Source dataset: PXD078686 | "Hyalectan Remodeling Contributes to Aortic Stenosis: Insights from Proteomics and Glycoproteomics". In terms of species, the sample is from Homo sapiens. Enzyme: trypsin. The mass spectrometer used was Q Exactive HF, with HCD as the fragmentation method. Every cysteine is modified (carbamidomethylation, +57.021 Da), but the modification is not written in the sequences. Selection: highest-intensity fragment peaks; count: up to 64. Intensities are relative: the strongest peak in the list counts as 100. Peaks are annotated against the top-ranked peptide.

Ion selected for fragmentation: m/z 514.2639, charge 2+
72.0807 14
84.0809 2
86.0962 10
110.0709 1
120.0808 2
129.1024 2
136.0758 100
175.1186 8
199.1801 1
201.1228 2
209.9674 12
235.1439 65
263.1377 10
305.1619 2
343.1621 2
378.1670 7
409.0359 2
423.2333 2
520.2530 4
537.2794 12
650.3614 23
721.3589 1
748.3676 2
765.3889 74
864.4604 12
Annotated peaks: 175.1186 = y(1)+, 423.2333 = y(3)+, 537.2794 = y(4)+, 650.3614 = y(5)+, 765.3889 = y(6)+, 864.4604 = y(7)+, 263.1377 = b(2)+, 378.1670 = b(3)+, 305.1619 = y(2)-NH3+, 520.2530 = y(4)-NH3+, 748.3676 = y(6)-NH3+, 235.1439 = a(2)+, 343.1621 = int. DIN, 72.0807 = imm V, 86.0962 = imm L/I, 120.0808 = imm F, 136.0758 = imm Y
Candidates, best first:
  YVDINTFR - 99%
Calculated mass: 1026.5134 Da
Mass error: -0.2 ppm
Cleavages seen: 6 of 7
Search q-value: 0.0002
Organism: Homo sapiens
Neutral mass: 1026.513 Da
Order not shown by the fragments: T6-F7